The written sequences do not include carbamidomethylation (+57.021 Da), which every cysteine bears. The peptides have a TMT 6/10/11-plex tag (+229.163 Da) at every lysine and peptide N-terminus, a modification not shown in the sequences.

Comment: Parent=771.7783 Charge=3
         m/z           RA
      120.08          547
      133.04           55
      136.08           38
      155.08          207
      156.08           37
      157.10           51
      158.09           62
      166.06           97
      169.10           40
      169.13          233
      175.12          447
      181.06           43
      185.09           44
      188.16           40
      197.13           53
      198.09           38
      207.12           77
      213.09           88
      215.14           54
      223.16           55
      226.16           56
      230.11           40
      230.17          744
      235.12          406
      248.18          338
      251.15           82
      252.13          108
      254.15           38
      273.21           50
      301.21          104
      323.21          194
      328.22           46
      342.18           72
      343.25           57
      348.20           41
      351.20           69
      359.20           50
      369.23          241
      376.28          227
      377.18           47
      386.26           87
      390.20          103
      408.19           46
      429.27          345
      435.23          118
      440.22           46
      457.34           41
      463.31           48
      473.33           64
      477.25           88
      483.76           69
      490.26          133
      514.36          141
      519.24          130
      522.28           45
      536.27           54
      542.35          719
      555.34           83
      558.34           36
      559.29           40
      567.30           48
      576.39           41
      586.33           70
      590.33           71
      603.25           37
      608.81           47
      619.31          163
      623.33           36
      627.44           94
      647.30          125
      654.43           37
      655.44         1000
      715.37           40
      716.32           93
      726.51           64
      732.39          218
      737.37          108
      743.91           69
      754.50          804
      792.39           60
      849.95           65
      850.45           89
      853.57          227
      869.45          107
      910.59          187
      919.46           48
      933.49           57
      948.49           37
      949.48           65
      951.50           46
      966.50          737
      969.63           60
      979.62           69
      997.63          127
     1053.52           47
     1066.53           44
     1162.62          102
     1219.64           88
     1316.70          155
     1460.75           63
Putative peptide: AQLLVVGSPGPVPHLELSDR
Confidence: 0.99
Modifications: only the fixed ones | Calculated mass: 2312.3055 Da | Explained intensity: 67% | Cleavages seen: 17 of 19 | Taxon: Mus musculus | Stretches of unproven order: P11-V12, S18-D19
Fragment annotation:
175.12 y(1)
377.18 y(3)
490.26 y(4)
619.31 y(5)
732.39 y(6)
869.45 y(7)
435.23 y(7)^2
966.50 y(8)
483.76 y(8)^2
1162.62 y(10)
1219.64 y(11)
1316.70 y(12)
1460.75 y(14)
301.21 b(1)
429.27 b(2)
542.35 b(3)
655.44 b(4)
754.50 b(5)
853.57 b(6)
910.59 b(7)
997.63 b(8)
158.09 y(1)-NH3
948.49 y(8)-H2O
949.48 y(8)-NH3
979.62 b(8)-H2O
273.21 a(1)
514.36 a(3)
627.44 a(4)
726.51 a(5)
969.63 a(8)
155.08 internal-PG
157.10 internal-VG
169.13 internal-PV-CO
185.09 internal-SP
197.13 internal-PV
207.12 internal-PH-CO
223.16 internal-HL-CO
235.12 internal-PH
251.15 internal-HL
252.13 internal-PGP
254.15 internal-GPV
348.20 internal-PHL
351.20 internal-PGPV
477.25 internal-PHLE
590.33 internal-PHLEL
230.17 whole tag

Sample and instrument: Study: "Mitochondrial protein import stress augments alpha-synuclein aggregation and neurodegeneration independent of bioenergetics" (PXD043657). The biological source of the sample is Mus musculus. Experimental condition: material: spinal cord, Triton X-100 insoluble fraction; extract: 0.5% Triton X-100 insoluble fraction. Proteins were subjected to digestion with trypsin. Analysis was carried out on Orbitrap Fusion Lumos.